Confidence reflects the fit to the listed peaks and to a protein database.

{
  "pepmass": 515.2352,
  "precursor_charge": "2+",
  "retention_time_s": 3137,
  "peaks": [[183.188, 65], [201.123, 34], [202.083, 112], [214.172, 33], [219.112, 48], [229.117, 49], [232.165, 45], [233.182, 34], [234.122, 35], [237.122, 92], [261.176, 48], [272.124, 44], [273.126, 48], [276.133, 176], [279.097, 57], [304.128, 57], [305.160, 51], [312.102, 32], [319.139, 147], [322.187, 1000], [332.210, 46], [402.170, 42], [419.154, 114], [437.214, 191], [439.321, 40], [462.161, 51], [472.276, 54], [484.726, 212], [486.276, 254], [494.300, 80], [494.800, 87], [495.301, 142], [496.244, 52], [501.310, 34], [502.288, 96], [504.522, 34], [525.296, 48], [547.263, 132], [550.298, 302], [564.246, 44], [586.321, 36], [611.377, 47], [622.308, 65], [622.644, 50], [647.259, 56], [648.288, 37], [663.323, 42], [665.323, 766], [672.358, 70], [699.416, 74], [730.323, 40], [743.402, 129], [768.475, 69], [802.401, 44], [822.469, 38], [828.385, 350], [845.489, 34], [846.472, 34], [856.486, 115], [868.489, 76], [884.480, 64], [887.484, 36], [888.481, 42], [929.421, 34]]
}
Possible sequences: {"(carb)-GTYDLDFR": 0.99}
Modifications: carbamylation on the N-terminus | Theoretical neutral mass: 1028.4563 Da | Error: -0.5 ppm | Explained intensity: 45% | Organism: Homo sapiens | Neutral mass: 1028.456 Da
Identified fragments: 322.187 (y2 +FR), 437.214 (y3 +D), 550.298 (y4 +L), 665.323 (y5 +D), 828.385 (y6 +Y), 202.083 (b2 +(carb)-GT), 305.160 (y2-NH3), 462.161 (b4-H2O), 201.123 (DL-CO internal), 229.117 (DL internal), 279.097 (YD internal)

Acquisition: The sample derives from Homo sapiens. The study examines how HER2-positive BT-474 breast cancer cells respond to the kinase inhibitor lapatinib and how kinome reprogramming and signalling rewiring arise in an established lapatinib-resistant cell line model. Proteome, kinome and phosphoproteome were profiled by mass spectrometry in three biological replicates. Recorded for this sample: strain: BT-474; material: cultured breast cancer cells; extract: full proteome, hydrophilic strong anion exchange fractionation; fraction: 18. enzyme=trypsin. For these spectra the fragmentation method was HCD.